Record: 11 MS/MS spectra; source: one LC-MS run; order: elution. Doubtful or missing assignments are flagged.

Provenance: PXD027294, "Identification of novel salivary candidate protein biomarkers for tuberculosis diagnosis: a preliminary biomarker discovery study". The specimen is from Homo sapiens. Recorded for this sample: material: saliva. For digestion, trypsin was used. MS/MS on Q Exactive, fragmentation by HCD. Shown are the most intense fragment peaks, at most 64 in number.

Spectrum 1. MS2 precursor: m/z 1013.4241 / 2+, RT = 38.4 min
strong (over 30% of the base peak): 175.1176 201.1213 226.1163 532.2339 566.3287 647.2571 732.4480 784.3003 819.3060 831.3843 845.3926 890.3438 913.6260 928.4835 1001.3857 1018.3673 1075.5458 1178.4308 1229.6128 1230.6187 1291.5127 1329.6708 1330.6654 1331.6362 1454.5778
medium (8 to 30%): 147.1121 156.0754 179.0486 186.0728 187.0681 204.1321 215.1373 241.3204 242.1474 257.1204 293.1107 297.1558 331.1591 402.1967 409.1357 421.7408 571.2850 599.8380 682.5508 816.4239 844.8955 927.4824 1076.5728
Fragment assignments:
147.1121 y1 +K
331.1591 y3 +SN[Ammonia-loss]
532.2339 y5 +SN
647.2571 y6 +D
819.3060 y8 +GD
890.3438 y9 +A
1178.4308 y11 +C[Carbamidomethyl]Q
1291.5127 y12 +L
1454.5778 y13 +Y
201.1213 b2 +LS
226.1163 y2-H2O
831.3843 b8-NH3
257.1204 int(AGQ)
ID: LSDAGQYLC[Carbamidomethyl]QAGDDSNSN[Ammonia-loss]K - 0.60; alternatively LSDAGQYLC[Carbamidomethyl]QAGDDSN[Ammonia-loss]SNK - 0.10
The fragments leave the site open.

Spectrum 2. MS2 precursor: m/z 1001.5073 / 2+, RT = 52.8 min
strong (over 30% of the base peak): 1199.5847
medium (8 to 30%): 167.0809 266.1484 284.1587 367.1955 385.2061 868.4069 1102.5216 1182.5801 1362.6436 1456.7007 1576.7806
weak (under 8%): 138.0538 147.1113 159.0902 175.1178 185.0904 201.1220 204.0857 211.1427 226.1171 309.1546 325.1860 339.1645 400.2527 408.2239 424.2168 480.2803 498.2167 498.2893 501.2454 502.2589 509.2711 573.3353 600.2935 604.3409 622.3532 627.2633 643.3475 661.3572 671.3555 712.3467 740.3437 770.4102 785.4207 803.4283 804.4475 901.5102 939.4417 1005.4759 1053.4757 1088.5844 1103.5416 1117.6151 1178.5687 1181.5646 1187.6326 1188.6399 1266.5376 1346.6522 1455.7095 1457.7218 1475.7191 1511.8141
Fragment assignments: none made
ID: no reliable match

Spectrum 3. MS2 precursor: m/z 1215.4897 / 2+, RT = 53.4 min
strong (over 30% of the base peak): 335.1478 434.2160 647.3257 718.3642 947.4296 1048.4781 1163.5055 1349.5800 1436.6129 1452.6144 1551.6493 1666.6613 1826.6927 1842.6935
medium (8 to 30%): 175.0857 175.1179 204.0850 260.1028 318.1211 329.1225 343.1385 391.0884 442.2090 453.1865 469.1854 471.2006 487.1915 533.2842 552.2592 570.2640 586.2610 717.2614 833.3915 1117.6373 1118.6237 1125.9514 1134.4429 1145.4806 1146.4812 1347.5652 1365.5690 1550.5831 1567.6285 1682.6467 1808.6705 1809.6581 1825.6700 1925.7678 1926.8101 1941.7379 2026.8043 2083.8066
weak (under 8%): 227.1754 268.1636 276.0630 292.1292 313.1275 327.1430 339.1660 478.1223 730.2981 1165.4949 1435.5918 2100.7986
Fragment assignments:
175.1179 y1 +R
335.1478 y2 +C[Carbamidomethyl]
434.2160 y3 +V
533.2842 y4 +V
647.3257 y5 +N
718.3642 y6 +A
833.3915 y7 +D
947.4296 y8 +N
1048.4781 y9 +T
1163.5055 y10 +D
1349.5800 y11 +W
1436.6129 y12 +S
1551.6493 y13 +D
1666.6613 y14 +D
1826.6927 y15 +C[Carbamidomethyl]
1925.7678 y16 +V
2026.8043 y17 +T
318.1211 y2-NH3
1146.4812 y10-NH3
1808.6705 y15-H2O
1809.6581 y15-NH3
1134.4429 y19-H2O++
329.1225 b3-H2O
487.1915 b5-H2O
586.2610 b6-H2O
260.1028 int(W[Oxidation]G)
276.0630 int(C[Carbamidomethyl]D)
391.0884 int(C[Carbamidomethyl]DD)
478.1223 int(C[Carbamidomethyl]DDS)
ID: GSW[Oxidation]GTVC[Carbamidomethyl]DDSWDTNDANVVC[Carbamidomethyl]R - 0.70

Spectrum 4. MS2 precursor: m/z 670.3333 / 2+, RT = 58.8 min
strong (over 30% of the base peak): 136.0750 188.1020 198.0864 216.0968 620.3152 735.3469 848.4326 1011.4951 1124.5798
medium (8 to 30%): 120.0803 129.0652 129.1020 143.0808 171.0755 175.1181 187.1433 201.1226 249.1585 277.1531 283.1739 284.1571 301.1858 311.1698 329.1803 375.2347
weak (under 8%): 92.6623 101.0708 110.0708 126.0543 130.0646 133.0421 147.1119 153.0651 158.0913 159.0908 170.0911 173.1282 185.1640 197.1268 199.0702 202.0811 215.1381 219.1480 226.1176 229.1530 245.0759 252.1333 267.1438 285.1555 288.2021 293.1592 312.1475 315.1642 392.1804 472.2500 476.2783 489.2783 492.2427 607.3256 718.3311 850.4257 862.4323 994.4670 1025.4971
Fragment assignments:
175.1181 y1 +R
288.2021 y2 +L
735.3469 y6
848.4326 y7 +L
1011.4951 y8 +Y
1124.5798 y9 +L
216.0968 b2 +NT
329.1803 b3 +L
492.2427 b4 +Y
158.0913 y1-NH3
994.4670 y8-NH3
198.0864 b2-H2O
199.0702 b2-NH3
311.1698 b3-H2O
188.1020 a2
301.1858 a3
187.1433 int(TL-CO)
197.1268 int(TL-H2O)
215.1381 int(TL)
249.1585 int(LY-CO)
277.1531 int(LY)
101.0708 imm. Q
136.0750 imm. Y
ID: NTLYLQM[Oxidation]GS[Formyl]LR - 0.60

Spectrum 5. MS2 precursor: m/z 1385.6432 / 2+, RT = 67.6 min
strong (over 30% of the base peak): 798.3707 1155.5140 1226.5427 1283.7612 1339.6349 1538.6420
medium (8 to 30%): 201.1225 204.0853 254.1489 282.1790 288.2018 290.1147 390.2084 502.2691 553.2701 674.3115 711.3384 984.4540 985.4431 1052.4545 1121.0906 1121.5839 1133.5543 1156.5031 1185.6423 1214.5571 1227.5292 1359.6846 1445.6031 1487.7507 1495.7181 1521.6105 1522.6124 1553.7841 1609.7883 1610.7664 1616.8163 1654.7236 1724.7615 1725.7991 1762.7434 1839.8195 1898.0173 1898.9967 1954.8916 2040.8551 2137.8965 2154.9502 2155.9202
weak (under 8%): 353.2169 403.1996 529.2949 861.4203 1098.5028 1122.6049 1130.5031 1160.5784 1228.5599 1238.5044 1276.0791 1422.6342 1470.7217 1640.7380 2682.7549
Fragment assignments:
390.2084 y4
553.2701 y5 +Y
711.3384 y7 +GT
798.3707 y8 +S
984.4540 y9 +W
1098.5028 y10 +N
1155.5140 y11 +G
1226.5427 y12 +A
1339.6349 y13 +L
1495.7181 y15 +GV
1610.7664 y16 +N[Deamidated]
1725.7991 y17 +D
2155.9202 y21
502.2691 b5
2137.8965 y21-H2O
1227.5292 y24-NH3++
282.1790 b3-H2O
353.2169 b4-H2O
290.1147 int(SAM)
403.1996 int(LSAM)
ID: VLSAMINSNDDN[Deamidated]GVLAGNWSGTYTGGR - 0.65; alternatively VLSAMINSN[Deamidated]DDNGVLAGNWSGTYTGGR - 0.10; alternatively VLSAMIN[Deamidated]SNDDNGVLAGNWSGTYTGGR - 0.10; alternatively VLSAMINSNDDNGVLAGNWSGTYTGGR as its M+1 isotope - 0.10

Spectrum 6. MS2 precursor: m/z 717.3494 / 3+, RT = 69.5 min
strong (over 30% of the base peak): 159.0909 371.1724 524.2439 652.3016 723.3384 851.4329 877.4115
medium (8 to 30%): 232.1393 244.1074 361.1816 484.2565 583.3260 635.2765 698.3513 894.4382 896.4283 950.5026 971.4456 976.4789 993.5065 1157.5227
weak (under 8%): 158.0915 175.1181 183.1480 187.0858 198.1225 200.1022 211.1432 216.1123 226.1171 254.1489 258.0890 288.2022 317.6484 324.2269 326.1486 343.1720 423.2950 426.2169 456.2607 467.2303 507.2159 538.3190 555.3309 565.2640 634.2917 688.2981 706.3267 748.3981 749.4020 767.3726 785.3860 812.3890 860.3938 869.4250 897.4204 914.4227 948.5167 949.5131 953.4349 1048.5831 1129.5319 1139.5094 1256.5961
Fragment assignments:
175.1181 y1 +R
232.1393 y2 +G
361.1816 y3 +E
524.2439 y4 +Y
652.3016 y5 +Q
723.3384 y6 +A
894.4382 y7 +K[Carbamyl]
993.5065 y8 +V
258.0890 b2 +C[Carbamidomethyl]P
371.1724 b3 +L
484.2565 b4 +L
583.3260 b5 +V
698.3513 b6 +D
785.3860 b7 +S
914.4227 b8 +E
971.4456 b9 +G
1157.5227 b10 +W
1256.5961 b11 +V
158.0915 y1-NH3
343.1720 y3-H2O
507.2159 y4-NH3
634.2917 y5-H2O
635.2765 y5-NH3
317.6484 y5-H2O++
877.4115 y7-NH3
976.4789 y8-NH3
767.3726 b7-H2O
953.4349 b9-H2O
1139.5094 b10-H2O
456.2607 a4
555.3309 a5
1129.5319 a10
183.1480 int(PL-CO)
200.1022 int(AQ)
211.1432 int(PL)
216.1123 int(GW-CO)
244.1074 int(GW)
324.2269 int(PLL)
423.2950 int(PLLV)
538.3190 int(PLLVD)
159.0909 imm. W
ID: C[Carbamidomethyl]PLLVDSEGWVK[Carbamyl]AQYEGR - 0.90

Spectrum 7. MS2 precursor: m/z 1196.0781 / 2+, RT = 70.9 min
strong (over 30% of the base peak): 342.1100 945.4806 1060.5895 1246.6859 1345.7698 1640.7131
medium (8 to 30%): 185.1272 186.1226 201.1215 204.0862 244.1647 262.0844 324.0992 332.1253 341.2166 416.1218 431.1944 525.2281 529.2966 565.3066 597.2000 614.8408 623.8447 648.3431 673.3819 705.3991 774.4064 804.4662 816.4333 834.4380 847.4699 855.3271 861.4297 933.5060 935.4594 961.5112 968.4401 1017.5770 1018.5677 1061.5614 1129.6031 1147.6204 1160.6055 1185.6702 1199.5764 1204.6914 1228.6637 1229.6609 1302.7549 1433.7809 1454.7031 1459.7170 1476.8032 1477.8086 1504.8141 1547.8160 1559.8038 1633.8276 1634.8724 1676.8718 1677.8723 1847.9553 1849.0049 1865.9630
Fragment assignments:
342.1100 y2 +C[Carbamidomethyl]Y
185.1272 b2 +LA
705.3991 b7
804.4662 b8 +V
1017.5770 b10 +NV
1302.7549 b13 +SVV
324.0992 y2-H2O
1185.6702 b12-H2O
816.4333 b16-H2O++
ID: LAGKPTHVNVSVVM[Oxidation]AEVDGT[Formyl]C[Carbamidomethyl]Y - 0.20; alternatively LAGKPTHVNVS[Formyl]VVM[Oxidation]AEVDGTC[Carbamidomethyl]Y - 0.05
The fragments leave the site open.

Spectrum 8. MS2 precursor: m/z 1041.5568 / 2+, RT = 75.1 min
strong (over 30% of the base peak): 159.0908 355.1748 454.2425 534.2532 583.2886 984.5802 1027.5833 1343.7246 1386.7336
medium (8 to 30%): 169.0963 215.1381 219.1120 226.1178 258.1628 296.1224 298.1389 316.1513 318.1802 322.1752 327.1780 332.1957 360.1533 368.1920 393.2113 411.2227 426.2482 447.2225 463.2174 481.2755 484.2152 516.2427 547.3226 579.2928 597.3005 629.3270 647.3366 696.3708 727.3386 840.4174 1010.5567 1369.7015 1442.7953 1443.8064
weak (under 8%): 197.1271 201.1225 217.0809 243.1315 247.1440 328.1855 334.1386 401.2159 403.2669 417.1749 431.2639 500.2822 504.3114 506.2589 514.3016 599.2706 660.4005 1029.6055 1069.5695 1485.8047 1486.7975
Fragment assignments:
318.1802 y2 +QK[Carbamyl]
547.3226 y4 +TK
660.4005 y5 +I
1027.5833 y9
514.3016 y9++
1386.7336 y12 +PFD
1485.8047 y13 +V
243.1315 b2 +EI
411.2227 b4 +PA
597.3005 b5 +W
696.3708 b6 +V
1010.5567 y9-NH3
1369.7015 y12-NH3
322.1752 b3-H2O
393.2113 b4-H2O
579.2928 b5-H2O
215.1381 a2
355.1748 int(PAW)
360.1533 int(PFD)
368.1920 int(PAAQ)
454.2425 int(PAWV)
481.2755 int(PAAQI)
159.0908 imm. W
1486.7975 y13 M+1
ID: EIPAWVPFDPAAQITKQK[Carbamyl] - 0.25; alternatively EIPAWVPFDPAAQITK[Carbamyl]QK - 0.10
The fragments leave the site open.

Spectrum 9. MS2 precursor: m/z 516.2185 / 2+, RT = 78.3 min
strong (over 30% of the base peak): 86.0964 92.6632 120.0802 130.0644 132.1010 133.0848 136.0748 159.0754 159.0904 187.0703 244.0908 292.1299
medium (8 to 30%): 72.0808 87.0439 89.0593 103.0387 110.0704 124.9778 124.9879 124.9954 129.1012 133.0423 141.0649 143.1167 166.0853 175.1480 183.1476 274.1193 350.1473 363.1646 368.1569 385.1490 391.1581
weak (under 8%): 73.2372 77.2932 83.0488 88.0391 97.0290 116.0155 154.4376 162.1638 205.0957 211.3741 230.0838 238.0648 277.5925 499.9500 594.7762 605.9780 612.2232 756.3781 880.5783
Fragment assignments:
132.1010 y1 +L
292.1299 y2 +C[Carbamidomethyl]
187.0703 b2 +DA
244.0908 b3 +G
391.1581 b4 +F
274.1193 y2-H2O
88.0391 a1
159.0754 a2
363.1646 a4
205.0957 int(GF)
350.1473 int(YW)
368.1569 int(GFY)
86.0964 imm. L/I
120.0802 imm. F
133.0423 imm. C(cam)
136.0748 imm. Y
159.0904 imm. W
ID: DAGFYWC[Carbamidomethyl]L - 0.95

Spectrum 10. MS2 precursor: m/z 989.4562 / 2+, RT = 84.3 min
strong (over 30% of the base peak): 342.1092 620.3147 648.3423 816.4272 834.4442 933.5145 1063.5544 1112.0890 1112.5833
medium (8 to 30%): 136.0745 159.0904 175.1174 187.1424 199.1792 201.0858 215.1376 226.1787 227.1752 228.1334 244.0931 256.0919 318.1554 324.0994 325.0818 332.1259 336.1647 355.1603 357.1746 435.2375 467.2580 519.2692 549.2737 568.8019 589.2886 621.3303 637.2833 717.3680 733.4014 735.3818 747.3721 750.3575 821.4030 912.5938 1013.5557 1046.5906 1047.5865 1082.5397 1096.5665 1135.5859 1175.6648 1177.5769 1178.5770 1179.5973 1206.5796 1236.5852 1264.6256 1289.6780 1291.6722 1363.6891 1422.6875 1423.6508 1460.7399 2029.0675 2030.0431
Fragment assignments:
342.1092 y2 +C[Carbamidomethyl]Y
336.1647 b3 +PTH
435.2375 b4 +V
549.2737 b5 +N
648.3423 b6 +V
735.3818 b7 +S
834.4442 b8 +V
933.5145 b9 +V
467.2580 b9++
1135.5859 b11 +MA
1264.6256 b12 +E
1363.6891 b13 +V
324.0994 y2-H2O
318.1554 b3-H2O
717.3680 b7-H2O
816.4272 b8-H2O
332.1259 int(MAE)
136.0745 imm. Y
ID: PTHVNVSVVMAEVDGTC[Carbamidomethyl]Y - 0.99

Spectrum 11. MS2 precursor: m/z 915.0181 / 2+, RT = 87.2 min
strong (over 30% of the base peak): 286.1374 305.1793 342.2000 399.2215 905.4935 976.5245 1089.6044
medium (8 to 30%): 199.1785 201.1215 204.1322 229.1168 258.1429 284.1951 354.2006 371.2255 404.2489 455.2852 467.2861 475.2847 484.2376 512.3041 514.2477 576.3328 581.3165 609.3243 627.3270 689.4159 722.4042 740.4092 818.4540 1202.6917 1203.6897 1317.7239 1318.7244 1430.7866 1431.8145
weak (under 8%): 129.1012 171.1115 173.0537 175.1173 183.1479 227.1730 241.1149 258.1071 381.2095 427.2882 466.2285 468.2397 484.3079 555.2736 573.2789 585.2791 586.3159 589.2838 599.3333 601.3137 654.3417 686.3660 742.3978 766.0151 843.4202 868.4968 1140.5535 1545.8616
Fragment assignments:
818.4540 y8
905.4935 y9 +S
976.5245 y10 +A
1089.6044 y11 +I
1202.6917 y12 +L
1317.7239 y13 +D
201.1215 b2 +VT
512.3041 b5 +IPT
627.3270 b6 +D
740.4092 b7 +L
609.3243 b6-H2O
722.4042 b7-H2O
484.3079 a5
599.3333 a6
286.1374 int(GDI)
342.2000 int(DLI)
399.2215 int(GDII)
1203.6897 y12 M+1
1318.7244 y13 M+1
ID: VTIPTDLIASSGDIIKVS - 0.90